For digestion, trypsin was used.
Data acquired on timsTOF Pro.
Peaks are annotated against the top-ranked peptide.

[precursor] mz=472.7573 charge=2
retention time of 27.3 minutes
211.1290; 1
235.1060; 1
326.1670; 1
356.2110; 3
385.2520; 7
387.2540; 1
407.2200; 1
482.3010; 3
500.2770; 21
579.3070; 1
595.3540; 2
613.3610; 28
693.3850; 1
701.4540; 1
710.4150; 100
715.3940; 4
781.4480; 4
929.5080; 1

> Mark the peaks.
385.2520 is y3, 500.2770 is y4, 613.3610 is y5, 710.4150 is y6, 781.4480 is y7, 235.1060 is b2, 595.3540 is y5-18, 693.3850 is y6-17, 326.1670 is int PLD

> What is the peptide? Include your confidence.
YAPLDLRP (prob. 99%)

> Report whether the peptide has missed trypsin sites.
Missed cleavages: none.

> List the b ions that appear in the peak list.
b2.

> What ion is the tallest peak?
It is y6 at m/z 710.4150: the last 6 residues (PLDLRP), charge 1+.

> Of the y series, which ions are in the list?
y3, y4, y5, y6 and y7.